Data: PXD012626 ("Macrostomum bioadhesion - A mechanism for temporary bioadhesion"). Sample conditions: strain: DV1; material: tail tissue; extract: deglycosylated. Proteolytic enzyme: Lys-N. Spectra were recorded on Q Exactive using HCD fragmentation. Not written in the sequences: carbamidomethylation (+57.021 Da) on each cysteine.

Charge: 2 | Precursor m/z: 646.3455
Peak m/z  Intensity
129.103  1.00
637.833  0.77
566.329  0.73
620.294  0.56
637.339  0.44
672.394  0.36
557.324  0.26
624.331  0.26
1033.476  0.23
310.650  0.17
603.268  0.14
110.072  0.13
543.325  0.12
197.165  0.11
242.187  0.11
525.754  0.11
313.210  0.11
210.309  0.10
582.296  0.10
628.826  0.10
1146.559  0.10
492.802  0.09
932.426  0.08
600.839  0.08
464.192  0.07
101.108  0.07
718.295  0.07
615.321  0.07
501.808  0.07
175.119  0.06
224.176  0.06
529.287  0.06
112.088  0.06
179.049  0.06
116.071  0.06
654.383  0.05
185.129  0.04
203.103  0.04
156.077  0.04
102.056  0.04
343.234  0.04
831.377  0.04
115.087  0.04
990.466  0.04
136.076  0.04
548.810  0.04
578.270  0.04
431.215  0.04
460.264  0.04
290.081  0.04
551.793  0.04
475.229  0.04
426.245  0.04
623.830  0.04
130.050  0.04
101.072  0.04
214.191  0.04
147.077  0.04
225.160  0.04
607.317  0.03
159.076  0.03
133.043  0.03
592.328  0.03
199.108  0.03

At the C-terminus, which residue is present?
Cysteine, written C.

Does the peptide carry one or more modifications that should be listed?
Negative.

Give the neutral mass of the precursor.
That works out to 1290.676 Da: (m/z − 1.00728) × 2.

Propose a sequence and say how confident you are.
KLTTIDRREC - 0.99

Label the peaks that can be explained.
101.108: a1; 102.056: immonium E; 112.088: immonium R-NH3; 133.043: immonium C(cam); 179.049: y1; 203.103: internal-TT; 214.191: a2; 224.176: b2-H2O; 225.160: b2-NH3; 242.187: b2; 290.081: y2-H2O; 313.210: internal-RR; 343.234: b3; 431.215: internal-TTID; 464.192: y3; 475.229: y7 2+; 492.802: b8 2+; 525.754: y8 2+; 548.810: b9-NH3 2+; 557.324: b9 2+; 582.296: y9 2+; 603.268: y4-NH3; 620.294: y4; 637.339: precursor-H2O 2+; 637.833: precursor-NH3 2+; 654.383: b6-H2O; 672.394: b6; 718.295: y5-NH3; 831.377: y6-NH3; 932.426: y7-NH3; 1033.476: y8-NH3; 1146.559: y9-NH3